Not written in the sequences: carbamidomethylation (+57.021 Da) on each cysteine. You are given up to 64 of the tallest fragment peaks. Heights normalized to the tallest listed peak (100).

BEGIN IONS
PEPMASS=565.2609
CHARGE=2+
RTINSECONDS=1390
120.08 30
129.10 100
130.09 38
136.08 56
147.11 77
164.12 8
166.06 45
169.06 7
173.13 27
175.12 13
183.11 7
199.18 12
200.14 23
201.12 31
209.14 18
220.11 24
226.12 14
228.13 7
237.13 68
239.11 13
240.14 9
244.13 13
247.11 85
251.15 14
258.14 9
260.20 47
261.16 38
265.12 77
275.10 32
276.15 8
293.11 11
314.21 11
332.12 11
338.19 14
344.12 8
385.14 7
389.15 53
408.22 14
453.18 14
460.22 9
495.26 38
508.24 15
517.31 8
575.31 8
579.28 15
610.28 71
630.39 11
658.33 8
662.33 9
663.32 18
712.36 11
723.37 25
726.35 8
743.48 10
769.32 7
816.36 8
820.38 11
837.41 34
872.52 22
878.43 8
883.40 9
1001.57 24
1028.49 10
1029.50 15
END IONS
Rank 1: EYNIDSFNK
Match confidence: near certain, 99%
PTMs: none; Formula: C50H72N12O18; Theoretical neutral mass: 1128.5088 Da; Precursor mass error: -1.3 ppm; Explained intensity: 50%; Measured neutral mass: 1128.507 Da
What each peak is: 147.11 y1 | 261.16 y2 | 408.22 y3 | 495.26 y4 | 610.28 y5 | 723.37 y6 | 837.41 y7 | 293.11 b2 | 129.10 y1-H2O | 130.09 y1-NH3 | 244.13 y2-NH3 | 820.38 y7-NH3 | 275.10 b2-H2O | 389.15 b3-H2O | 265.12 a2 | 200.14 internal NI-CO | 228.13 internal NI | 120.08 immonium F | 136.08 immonium Y

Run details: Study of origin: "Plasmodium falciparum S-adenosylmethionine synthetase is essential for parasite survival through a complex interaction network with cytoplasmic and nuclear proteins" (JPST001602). Sample conditions: organism: Plasmodium falciparum; strain: NF54; extract: streptavidin pull-down of biotinylated proteins; method: nanoLC-MS/MS Orbitrap Exploris 480 DDA positive mode. The sample was digested using trypsin. The data were collected using HCD fragmentation.